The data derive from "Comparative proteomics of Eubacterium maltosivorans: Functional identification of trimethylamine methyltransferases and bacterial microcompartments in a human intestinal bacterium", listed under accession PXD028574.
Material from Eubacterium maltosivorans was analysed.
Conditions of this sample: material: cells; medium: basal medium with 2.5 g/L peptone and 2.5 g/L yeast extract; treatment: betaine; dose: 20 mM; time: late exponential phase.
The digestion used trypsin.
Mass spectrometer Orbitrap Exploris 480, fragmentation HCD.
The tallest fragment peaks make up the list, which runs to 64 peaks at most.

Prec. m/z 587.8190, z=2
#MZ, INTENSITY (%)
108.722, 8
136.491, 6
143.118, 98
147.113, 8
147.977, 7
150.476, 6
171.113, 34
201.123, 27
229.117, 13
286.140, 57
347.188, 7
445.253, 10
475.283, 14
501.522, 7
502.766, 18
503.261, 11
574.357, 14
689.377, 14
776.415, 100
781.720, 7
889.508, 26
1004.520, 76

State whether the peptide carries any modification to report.
None to report.

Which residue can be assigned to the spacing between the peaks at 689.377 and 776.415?
Between the peaks lies a gap of 87.038, matching serine (S), for which the residue mass is 87.032.

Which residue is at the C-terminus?
K, that is, lysine.

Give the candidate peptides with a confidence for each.
GIDISDVKAEK [0.99]

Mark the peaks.
mz,ion
143.12,a2
147.11,y1
171.11,b2
201.12,IS internal
229.12,ID internal
286.14,b3
347.19,y3
445.25,y8^2
475.28,y4
502.77,y9^2
574.36,y5
689.38,y6
776.42,y7
889.51,y8
1004.52,y9

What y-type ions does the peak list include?
y1, y3, y4, y5, y6, y7, y8 and y9.

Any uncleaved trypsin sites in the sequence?
Cleavage was missed after K8, for a total of 1.

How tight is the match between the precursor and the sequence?
Calculated m/z 587.8193 implies an error of -0.6 ppm.